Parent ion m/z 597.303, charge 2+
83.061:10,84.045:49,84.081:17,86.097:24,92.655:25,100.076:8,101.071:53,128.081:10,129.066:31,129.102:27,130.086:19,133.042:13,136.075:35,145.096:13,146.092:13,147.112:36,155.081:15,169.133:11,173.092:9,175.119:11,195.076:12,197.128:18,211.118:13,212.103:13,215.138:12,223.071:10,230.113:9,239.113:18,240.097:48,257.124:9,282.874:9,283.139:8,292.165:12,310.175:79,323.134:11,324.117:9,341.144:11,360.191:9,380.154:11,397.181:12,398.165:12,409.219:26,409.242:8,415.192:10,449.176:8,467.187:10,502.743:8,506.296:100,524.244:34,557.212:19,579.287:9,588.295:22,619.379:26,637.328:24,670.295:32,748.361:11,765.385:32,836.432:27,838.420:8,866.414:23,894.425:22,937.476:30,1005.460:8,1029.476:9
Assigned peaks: 84.05 Imm-Q-NH3 | 84.08 Imm-K-NH3 | 86.10 Imm-L/I | 101.07 a1+ | 129.10 y1-H2O+ | 130.09 y1-NH3+ | 133.04 Imm-C(cam) | 136.08 Imm-Y | 147.11 y1+ | 169.13 internal PV-CO | 197.13 internal PV | 212.10 internal QT-H2O | 230.11 internal QT | 239.11 b2-H2O+ | 240.10 b2-NH3+ | 257.12 b2+ | 292.17 y2-H2O+ | 310.18 y2+ | 341.14 b3-NH3+ | 360.19 internal PVY | 397.18 b4-H2O+ | 398.17 b4-NH3+ | 409.24 y3+ | 415.19 b4+ | 506.30 y4+ | 557.21 b5-H2O+ | 588.30 precursor-H2O++ | 619.38 y5+ | 670.30 b6-H2O+ | 836.43 y7+ | 866.41 b8-H2O+ | 937.48 y8+ | 1029.48 b9-H2O+
Interpretation: QQTGC(+57.02)LPVYK
Conf.: secure
Alternatives: n/a
Calculated mass: 1192.5910 Da
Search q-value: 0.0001
From protein: Septin-type G domain-containing protein (A0A671X106)
Observed mass: 1192.591 Da
Probable second peptide in the scan: ATQEQIDSFR, charge 2, m/z 597.79; its peaks: 173.09 b2+ | 175.12 y1+ | 409.22 y3+ | 524.24 y4+ | 637.33 y5+ | 765.39 y6+ | 894.43 y7+

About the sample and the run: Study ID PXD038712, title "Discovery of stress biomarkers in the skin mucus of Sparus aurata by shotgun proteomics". The material is from Sparus aurata. Recorded for this sample: material: skin mucus; treatment: hypoxia. The proteins had been digested by trypsin. MS instrument: Q Exactive.